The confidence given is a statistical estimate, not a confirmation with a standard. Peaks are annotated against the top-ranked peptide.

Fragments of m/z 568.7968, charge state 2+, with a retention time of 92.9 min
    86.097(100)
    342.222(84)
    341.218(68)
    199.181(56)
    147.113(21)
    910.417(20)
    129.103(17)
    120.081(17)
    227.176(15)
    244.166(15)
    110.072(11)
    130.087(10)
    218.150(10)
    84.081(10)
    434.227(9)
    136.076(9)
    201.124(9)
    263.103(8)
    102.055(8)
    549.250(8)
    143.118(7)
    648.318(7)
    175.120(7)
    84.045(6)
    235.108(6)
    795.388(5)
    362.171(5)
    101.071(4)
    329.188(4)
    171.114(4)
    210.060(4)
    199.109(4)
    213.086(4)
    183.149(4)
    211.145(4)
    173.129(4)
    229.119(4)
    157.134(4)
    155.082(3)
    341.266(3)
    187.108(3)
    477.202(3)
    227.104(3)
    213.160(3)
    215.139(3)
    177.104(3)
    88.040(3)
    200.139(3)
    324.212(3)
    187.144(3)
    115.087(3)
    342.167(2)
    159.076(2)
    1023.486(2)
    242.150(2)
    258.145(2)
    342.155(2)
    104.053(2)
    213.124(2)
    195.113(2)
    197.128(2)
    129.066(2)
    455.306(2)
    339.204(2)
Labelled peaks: y1 +K = 147.11 | y2 +A = 218.15 | y4 +SE = 434.23 | y5 +D = 549.25 | y6 +V = 648.32 | y7 +F = 795.39 | y8 +D = 910.42 | b2 +LI = 227.18 | y1-H2O = 129.10 | y1-NH3 = 130.09 | y2-H2O = 200.14 | y2-NH3 = 201.12 | a2 = 199.18 | int. ID = 229.12 | int. DF-CO = 235.11 | int. DF = 263.10 | int. DFV = 362.17 | int. DFVD = 477.20 | imm(E-H2O) = 84.05 | imm(K-NH3) = 84.08 | imm(L/I) = 86.10 | imm(D) = 88.04 | imm(E) = 102.06 | imm(F) = 120.08
Matches:
  LIDFVDSEAK	99%
Formula: C51H81N11O18
Monoisotopic mass: 1135.5761 Da
Precursor error: +2.6 ppm
Source protein: Phosphatidylinositol 4-kinase type 2 (CELE_ZC8.6, Q23083)
Species: Caenorhabditis elegans
Measured neutral mass: 1135.579 Da

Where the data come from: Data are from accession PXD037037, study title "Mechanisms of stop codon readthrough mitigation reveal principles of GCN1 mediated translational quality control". Organisms in this study: Caenorhabditis elegans and Homo sapiens. Protein cleavage by trypsin. The measurements used Q Exactive HF as the mass spectrometer and HCD for fragmentation.